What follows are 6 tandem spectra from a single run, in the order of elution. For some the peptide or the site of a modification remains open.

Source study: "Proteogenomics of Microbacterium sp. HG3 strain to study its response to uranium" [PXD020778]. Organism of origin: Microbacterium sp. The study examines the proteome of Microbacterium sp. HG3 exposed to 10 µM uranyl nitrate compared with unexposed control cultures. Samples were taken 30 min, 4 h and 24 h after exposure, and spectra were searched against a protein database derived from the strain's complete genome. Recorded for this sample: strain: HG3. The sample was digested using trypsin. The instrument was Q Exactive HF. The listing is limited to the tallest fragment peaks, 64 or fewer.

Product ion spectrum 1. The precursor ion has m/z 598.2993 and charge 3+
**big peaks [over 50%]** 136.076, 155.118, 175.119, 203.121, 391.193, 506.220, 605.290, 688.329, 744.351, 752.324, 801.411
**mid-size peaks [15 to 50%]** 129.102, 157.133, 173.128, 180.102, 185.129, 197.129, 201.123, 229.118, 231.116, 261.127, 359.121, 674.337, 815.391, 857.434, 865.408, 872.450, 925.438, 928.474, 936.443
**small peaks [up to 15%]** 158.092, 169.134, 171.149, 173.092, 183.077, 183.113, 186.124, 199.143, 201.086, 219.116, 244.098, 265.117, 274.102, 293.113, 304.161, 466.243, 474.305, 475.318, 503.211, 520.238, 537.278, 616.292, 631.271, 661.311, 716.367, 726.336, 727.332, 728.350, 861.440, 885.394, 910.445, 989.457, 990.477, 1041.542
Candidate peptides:
#1 ISGKDDQIALM(+15.99)VDSER (prob. 99%)
Monoisotopic mass: 1791.8673 Da
Mass error: +4.9 ppm
Intensity explained: 62%
Ions assigned: int IA-CO 157.133, y1-NH3 158.092, a2 173.128, y1 175.119, b2-H2O 183.113, int IA 185.129, int GK 186.124, b2 201.123, int LM(+15.99) 261.127, y2 304.161, int DDQ 359.121, y3 391.193, y4 506.220, y5 605.290, b6 616.292, y6-CH4SO 688.329, b7-H2O 726.336, b7 744.351, y6 752.324, y7-CH4SO 801.411, b8 857.434, y7 865.408, y8-CH4SO 872.450, b9 928.474, y8 936.443

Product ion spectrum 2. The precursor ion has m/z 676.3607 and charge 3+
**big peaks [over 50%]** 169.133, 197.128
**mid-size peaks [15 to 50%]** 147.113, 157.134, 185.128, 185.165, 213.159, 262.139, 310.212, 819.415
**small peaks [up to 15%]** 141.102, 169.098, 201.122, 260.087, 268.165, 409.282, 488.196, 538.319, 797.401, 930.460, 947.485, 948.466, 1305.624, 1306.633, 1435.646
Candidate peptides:
#1 IAPVLVESGDVQGGKESVDK (prob. 90%)
Monoisotopic mass: 2026.0582 Da
Mass error: +1.0 ppm
Intensity explained: 39%
Ions assigned: y1 147.113, a2 157.134, b2 185.128, int SGD 260.087, y2 262.139, int APV 268.165, int PVL 310.212, int PVLV 409.282, int PVLVE 538.319, y8 819.415, y9-NH3 930.460, y9 947.485, y13 1305.624, y13 isotope 1306.633

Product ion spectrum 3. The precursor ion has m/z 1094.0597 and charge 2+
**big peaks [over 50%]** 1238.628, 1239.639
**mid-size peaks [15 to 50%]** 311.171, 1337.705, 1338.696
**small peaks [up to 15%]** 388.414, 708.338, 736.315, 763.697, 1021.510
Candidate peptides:
#1 EAGVYSEIVPHTASAQEIASK (prob. 60%)
Ions assigned: b7 736.315, y12 1239.639, y13 1338.696

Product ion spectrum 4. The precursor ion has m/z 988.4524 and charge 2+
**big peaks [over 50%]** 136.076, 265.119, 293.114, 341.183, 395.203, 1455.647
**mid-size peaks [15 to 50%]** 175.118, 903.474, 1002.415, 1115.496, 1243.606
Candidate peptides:
#1 YEIDPDKLDEFTDYGR (prob. 90%)
Monoisotopic mass: 1974.8847 Da
Mass error: +2.8 ppm
Intensity explained: 80%
Ions assigned: Y immonium 136.076, y1 175.118, a2 265.119, b2 293.114, int PDK 341.183, y3 395.203, y8 1002.415, y9 1115.496, y10 1243.606

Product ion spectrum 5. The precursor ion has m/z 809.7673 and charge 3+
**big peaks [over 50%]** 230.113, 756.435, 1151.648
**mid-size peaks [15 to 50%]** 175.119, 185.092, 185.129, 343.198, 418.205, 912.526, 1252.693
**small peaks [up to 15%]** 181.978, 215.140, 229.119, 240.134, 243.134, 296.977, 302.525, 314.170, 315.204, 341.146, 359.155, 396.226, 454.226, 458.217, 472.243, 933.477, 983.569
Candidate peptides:
#1 SAAIEVFLADGTTPAAGVPLKAGDR (prob. 90%)
Monoisotopic mass: 2426.2805 Da
Mass error: -0.2 ppm
Intensity explained: 86%
Ions assigned: y1 175.119, int AI 185.129, int IE-CO 215.140, int EV 229.119, b3 230.113, int PAA 240.134, int IE 243.134, int AIE 314.170, a4 315.204, b4 343.198, int PAAGV 396.226, y4 418.205, b5-H2O 454.226, b5 472.243, y7 756.435, y9 912.526, y10 983.569, y12 1151.648, y13 1252.693

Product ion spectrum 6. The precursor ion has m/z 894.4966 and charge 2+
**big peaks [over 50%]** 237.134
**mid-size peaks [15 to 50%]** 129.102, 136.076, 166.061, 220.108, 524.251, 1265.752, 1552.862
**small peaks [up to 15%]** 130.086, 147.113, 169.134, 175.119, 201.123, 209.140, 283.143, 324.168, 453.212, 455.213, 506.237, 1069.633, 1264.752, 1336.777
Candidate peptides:
#1 VHSEAPVPVEELIAAVK (prob. 90%)
Monoisotopic mass: 1786.9829 Da
Mass error: -2.4 ppm
Intensity explained: 49%
Ions assigned: y1-H2O 129.102, y1-NH3 130.086, y1 147.113, a2 209.140, b2 237.134, b3 324.168, b4 453.212, int PVEE 455.213, b5-H2O 506.237, b5 524.251, y12 1264.752